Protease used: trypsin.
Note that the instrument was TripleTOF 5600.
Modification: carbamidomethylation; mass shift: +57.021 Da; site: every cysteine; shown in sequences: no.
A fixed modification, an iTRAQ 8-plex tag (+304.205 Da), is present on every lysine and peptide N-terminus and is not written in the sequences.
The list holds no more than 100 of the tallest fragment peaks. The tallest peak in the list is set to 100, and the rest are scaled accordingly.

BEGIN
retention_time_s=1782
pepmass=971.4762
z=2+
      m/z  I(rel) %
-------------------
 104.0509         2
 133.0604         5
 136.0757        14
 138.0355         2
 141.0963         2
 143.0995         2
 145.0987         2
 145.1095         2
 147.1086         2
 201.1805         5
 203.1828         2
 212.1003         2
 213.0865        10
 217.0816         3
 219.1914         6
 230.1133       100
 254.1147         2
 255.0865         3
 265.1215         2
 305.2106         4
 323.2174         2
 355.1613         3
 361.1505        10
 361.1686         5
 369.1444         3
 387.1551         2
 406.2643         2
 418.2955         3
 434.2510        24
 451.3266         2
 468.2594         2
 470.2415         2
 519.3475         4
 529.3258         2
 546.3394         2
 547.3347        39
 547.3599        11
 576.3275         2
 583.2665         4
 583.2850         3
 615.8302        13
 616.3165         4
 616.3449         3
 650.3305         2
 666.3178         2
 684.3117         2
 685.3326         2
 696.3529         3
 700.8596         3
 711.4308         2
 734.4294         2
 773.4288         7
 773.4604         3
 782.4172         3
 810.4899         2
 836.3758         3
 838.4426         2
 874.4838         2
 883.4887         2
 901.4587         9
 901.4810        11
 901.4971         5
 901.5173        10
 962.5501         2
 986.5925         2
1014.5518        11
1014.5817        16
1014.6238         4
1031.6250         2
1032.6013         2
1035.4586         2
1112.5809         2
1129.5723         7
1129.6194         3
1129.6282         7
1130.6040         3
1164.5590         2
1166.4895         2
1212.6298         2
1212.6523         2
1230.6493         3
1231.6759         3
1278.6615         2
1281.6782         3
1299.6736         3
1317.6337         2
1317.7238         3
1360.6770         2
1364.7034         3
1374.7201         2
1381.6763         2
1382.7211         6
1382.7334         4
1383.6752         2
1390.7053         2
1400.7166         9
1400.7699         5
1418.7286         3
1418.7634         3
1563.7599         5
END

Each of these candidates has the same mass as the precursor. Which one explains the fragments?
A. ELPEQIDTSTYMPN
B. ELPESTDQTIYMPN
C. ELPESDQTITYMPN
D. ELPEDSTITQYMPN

The answer is A. Counting the matched b and y ions gives 11 for A, 7 for B, 7 for C and 7 for D.

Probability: 99%
Ion assignments:
- 104.0509: imm M
- 133.0604: y1
- 136.0757: imm Y
- 212.1003: y2-18
- 213.0865: y2-17
- 217.0816: internal-DT
- 230.1133: y2
- 305.2106: cleaved tag
- 355.1613: internal-PEQ
- 361.1505: y3
- 406.2643: a1
- 434.2510: b1
- 519.3475: a2
- 529.3258: b2-18
- 547.3347: b2
- 583.2665: internal-PEQID
- 773.4288: b4
- 883.4887: b5-18
- 901.4971: b5
- 1014.5817: b6
- 1112.5809: b7-17
- 1129.6194: b7
- 1212.6523: b8-18
- 1230.6493: b8
- 1299.6736: b9-18
- 1400.7166: b10-18
- 1418.7286: b10
- 1563.7599: b11-18